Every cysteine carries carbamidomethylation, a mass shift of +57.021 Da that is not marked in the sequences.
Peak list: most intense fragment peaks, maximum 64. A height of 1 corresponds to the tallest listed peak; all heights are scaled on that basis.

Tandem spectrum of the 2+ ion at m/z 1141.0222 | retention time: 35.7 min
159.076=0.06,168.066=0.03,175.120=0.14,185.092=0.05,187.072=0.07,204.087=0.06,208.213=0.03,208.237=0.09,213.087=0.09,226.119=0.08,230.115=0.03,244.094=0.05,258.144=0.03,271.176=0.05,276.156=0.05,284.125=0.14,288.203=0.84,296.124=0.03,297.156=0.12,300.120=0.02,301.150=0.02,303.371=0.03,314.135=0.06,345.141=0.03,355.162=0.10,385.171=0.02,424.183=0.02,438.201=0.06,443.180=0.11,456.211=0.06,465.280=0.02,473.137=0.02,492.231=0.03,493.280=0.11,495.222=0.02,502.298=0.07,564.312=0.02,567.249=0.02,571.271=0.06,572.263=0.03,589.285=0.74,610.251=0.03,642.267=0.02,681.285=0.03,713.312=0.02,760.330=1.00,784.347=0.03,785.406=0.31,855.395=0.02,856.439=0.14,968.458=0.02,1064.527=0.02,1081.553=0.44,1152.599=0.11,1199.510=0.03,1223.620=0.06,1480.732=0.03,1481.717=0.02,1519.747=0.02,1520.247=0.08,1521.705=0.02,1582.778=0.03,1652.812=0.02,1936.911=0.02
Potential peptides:
1) GEGTPDAATEQAAPQAPVPSEEK with an M+1 precursor, 0.65
2) GEGTPDAATEQ(+0.98)AAPQAPVPSEEK, 0.25
Protein: Neuromodulin (GAP43, Q6S9D9) | Protein positions: 115-137 | Organism: Felis catus | Precursor neutral mass: 2280.030 Da (M+1 peak)
Labelled peaks under the best match: y2 (276.16); y4 (492.23); y5 (589.29); y7 (785.41); y8 (856.44); y10 (1081.55); y11 (1152.60); y12 (1223.62); y14 (1480.73); y16 (1652.81); y19²⁺ (968.46); b2 (187.07); b3 (244.09); b4 (345.14); b13 (1199.51); y2-H2O (258.14); y5-H2O (571.27); y5-NH3 (572.26); y10-NH3 (1064.53); b5-H2O (424.18); b7-H2O (610.25); b8-H2O (681.29); a2 (159.08); int PDA (284.13); int TPD-H2O (296.12); int APQ (297.16); int TPD (314.14); int PDAA (355.16); int EGTP (385.17); int PSEE (443.18); int PDAAT (456.21); int PQAPV (493.28)

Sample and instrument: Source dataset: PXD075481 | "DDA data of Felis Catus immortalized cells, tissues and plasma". Sample origin: Felis catus. Experimental condition: material: brain tissue; health: healthy. The protease used was trypsin. For these measurements the instrument was Q Exactive HF and fragmentation was done by HCD.